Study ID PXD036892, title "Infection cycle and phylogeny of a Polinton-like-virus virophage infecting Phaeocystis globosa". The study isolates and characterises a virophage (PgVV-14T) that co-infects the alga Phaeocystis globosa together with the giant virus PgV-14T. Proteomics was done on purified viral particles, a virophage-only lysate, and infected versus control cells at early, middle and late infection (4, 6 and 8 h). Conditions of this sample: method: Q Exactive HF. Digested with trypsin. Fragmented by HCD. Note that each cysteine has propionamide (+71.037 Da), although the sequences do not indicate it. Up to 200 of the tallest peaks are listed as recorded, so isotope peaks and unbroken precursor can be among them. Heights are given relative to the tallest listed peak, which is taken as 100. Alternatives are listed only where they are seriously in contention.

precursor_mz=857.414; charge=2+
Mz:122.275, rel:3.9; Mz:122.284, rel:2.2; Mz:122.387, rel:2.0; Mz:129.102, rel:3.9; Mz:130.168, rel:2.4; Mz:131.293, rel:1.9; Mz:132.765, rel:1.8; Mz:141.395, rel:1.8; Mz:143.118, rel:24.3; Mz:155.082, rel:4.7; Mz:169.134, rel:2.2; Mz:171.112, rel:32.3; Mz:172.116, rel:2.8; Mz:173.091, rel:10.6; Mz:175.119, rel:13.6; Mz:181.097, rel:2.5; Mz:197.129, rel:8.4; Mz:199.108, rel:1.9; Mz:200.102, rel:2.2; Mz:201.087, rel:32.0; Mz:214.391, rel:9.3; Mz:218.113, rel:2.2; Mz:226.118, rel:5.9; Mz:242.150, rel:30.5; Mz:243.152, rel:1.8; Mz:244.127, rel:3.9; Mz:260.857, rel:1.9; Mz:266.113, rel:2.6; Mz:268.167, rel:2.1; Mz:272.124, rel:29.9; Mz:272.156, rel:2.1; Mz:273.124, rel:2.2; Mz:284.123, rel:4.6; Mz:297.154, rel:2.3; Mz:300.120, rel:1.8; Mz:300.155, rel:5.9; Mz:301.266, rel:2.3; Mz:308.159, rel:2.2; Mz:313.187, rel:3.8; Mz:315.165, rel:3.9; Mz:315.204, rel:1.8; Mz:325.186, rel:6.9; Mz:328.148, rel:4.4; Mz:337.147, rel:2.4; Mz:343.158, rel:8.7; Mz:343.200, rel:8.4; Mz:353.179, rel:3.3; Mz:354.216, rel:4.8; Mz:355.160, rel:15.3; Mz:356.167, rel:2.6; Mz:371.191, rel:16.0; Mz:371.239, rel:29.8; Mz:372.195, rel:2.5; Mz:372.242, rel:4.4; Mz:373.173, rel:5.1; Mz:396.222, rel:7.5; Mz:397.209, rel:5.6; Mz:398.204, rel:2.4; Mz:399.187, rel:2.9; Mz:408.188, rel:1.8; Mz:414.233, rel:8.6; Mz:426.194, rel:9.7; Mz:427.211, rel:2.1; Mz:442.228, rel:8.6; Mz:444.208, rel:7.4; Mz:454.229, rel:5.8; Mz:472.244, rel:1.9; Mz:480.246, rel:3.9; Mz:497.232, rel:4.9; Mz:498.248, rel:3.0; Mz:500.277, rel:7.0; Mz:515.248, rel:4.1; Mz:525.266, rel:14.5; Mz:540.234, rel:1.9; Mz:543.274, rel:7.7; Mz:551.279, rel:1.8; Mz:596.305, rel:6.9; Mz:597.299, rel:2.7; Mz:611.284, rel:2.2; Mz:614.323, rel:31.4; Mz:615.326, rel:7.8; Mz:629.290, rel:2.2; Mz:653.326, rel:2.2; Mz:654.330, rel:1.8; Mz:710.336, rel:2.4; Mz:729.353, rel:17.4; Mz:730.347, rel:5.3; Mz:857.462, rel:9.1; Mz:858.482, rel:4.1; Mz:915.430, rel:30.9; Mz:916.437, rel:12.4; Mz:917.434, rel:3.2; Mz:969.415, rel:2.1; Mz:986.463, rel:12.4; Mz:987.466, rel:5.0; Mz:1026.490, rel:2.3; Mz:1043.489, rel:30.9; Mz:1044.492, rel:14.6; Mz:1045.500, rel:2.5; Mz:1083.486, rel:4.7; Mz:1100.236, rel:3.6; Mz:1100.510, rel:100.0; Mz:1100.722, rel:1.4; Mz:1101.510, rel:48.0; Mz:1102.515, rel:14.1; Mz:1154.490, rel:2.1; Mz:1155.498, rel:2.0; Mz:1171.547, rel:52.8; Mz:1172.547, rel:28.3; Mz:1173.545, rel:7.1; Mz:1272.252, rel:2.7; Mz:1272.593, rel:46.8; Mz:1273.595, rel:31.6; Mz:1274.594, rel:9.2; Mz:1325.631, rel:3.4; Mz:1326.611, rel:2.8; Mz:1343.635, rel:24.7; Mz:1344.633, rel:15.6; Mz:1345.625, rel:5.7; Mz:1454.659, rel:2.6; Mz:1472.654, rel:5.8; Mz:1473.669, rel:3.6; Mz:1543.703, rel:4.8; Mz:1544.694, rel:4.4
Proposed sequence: no peptide assigned